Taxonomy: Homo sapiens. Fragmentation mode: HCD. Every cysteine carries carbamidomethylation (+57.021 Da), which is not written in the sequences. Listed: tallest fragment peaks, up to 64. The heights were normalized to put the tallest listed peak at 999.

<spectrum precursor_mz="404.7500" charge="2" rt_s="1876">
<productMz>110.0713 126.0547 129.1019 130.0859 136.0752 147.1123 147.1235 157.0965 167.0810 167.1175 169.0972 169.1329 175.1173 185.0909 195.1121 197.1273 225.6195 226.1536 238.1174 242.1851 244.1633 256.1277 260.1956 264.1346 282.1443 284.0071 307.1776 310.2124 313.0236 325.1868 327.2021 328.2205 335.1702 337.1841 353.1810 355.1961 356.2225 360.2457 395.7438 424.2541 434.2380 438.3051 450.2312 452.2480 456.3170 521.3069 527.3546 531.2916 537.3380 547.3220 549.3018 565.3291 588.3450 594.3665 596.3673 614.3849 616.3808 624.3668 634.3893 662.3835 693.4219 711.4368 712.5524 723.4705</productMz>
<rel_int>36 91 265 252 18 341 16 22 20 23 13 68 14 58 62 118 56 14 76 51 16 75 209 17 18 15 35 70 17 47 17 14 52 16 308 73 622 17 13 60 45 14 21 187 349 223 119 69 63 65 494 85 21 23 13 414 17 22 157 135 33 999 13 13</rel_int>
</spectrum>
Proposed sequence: PPSAPVIK
Posterior probability: 0.99
PTMs: none
Formula: C38H65N9O10
Monoisotopic mass: 807.4854 Da
Error: +0.0 ppm
Cleavages seen: 7 of 7
Species: Homo sapiens
Fragment matches: y7 at 711.4368, y7(2+) at 356.2225, b6 at 549.3018, y6 at 614.3849, y4 at 456.3170, y1 at 147.1123, b4 at 353.1810, y1-18 at 129.1019, y1-17 at 130.0859, a6 at 521.3069, y2 at 260.1956, int PSAPV at 452.2480, a7 at 634.3893, b7 at 662.3835, y5 at 527.3546, int PV at 197.1273, int PSAPVI at 565.3291, int PSA-18 at 238.1174, int PSA at 256.1277, int SAPV at 355.1961, int PVI at 310.2124, b6-18 at 531.2916, int PV-28 at 169.1329, b2 at 195.1121, int PS at 185.0909, b4-18 at 335.1702, y2-18 at 242.1851, a4 at 325.1868, y7-18 at 693.4219, a2 at 167.1175, int PS-28 at 157.0965, b5 at 450.2312, int PS-18 at 167.0810, b3 at 282.1443, b3-18 at 264.1346, y4-18 at 438.3051, int AP at 169.0972, prec-18(2+) at 395.7438